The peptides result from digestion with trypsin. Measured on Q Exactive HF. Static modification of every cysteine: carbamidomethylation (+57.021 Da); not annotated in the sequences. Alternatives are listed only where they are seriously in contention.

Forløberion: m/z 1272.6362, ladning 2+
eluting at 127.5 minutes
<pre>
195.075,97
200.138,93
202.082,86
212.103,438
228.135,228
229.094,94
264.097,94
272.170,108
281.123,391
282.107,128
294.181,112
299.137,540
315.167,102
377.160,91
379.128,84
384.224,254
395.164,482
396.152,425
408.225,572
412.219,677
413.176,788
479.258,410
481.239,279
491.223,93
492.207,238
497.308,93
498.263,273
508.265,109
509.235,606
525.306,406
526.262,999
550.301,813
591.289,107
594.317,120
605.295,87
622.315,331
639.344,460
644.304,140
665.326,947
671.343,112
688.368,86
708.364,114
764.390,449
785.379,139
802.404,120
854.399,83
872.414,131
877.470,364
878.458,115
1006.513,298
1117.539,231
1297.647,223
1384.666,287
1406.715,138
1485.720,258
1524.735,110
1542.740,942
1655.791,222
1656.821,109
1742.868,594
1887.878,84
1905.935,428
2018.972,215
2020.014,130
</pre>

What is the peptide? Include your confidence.
1. NPSNILYSIGTSYQELVDAAGGFK	99%

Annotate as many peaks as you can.
526.262 = b5 | 665.326 = y7 | 1542.740 = y15 | 550.301 = y6 | 413.176 = b4 | 412.219 = int PSNI | 509.235 = b5-NH3 | 1742.868 = y17 | 408.225 = y4 | 299.137 = b3 | 395.164 = b4-H2O | 639.344 = b6 | 764.390 = y8 | 212.103 = b2 | 1905.935 = y18 | 396.152 = b4-NH3 | 479.258 = y5 | 525.306 = int PSNIL | 281.123 = b3-H2O | 877.470 = y9 | 622.315 = b6-NH3 | 1006.513 = y10 | 1384.666 = y13 | 498.263 = a5 | 1485.720 = y14 | 1117.539 = y11-NH3 | 228.135 = int NI | 1297.647 = y12 | 2018.972 = y19 | 785.379 = b7-NH3 | 872.414 = b8-NH3 | 282.107 = b3-NH3 | 802.404 = b7 | 294.181 = y2 | 1524.735 = y15-H2O | 315.167 = int SNI | 195.075 = b2-NH3 | 200.138 = int NI-CO | 202.082 = int SN | 688.368 = int PSNILY | 1887.878 = y18-H2O

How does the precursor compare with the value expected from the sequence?
The m/z calculates to 1272.6345, so the error is +1.4 ppm.

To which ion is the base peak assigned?
The peak at m/z 526.262 is b5: the first 5 residues (NPSNI), charge 1+.